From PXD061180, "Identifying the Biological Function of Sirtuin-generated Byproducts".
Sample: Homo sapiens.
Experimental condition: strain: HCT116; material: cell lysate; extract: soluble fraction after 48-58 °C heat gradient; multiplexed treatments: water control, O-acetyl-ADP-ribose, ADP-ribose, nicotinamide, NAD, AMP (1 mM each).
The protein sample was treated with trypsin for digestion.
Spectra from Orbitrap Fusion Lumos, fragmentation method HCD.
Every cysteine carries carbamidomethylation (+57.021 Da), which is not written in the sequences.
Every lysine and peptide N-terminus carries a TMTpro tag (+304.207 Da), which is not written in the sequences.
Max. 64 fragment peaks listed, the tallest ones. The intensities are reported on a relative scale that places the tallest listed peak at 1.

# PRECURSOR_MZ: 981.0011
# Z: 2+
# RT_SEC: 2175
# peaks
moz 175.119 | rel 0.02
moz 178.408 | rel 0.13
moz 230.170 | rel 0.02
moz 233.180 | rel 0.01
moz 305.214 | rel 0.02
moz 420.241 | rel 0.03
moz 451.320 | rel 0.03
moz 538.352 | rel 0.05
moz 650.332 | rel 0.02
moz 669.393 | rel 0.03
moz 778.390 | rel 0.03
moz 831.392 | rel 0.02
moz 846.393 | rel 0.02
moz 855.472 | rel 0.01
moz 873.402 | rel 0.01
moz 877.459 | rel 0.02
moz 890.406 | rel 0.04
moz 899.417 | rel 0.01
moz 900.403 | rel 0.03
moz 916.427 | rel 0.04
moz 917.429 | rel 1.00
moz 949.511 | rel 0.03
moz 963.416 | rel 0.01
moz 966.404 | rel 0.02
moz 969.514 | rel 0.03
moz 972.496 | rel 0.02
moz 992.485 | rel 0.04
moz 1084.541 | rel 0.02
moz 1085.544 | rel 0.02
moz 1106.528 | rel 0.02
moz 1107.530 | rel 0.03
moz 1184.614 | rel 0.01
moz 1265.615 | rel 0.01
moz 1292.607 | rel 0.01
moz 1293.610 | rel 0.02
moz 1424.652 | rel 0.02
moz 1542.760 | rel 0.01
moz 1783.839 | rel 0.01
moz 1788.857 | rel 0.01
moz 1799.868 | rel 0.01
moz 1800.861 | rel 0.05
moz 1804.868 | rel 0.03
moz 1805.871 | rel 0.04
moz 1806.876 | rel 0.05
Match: DTEQVDNWMSK
Certainty: 99%
Elemental formula: C72[13C]14H135N17[15N]4O28S | Calculated mass: 1959.9857 Da | Mass error: +1.0 ppm | Matched intensity: 20% | Backbone bonds with an ion: 9 of 10 | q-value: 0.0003 | Species: Homo sapiens | Observed mass: 1959.988 Da
Peaks accounted for: [(305.214, "intact tag"), (420.241, "b1"), (451.320, "y1"), (538.352, "y2"), (650.332, "b3"), (669.393, "y3"), (778.390, "b4"), (855.472, "y4"), (877.459, "b5"), (969.514, "y5"), (972.496, "precursor-NH3^2"), (992.485, "b6"), (1084.541, "y6"), (1085.544, "y6 isotope"), (1106.528, "b7"), (1107.530, "b7 isotope"), (1292.607, "b8")]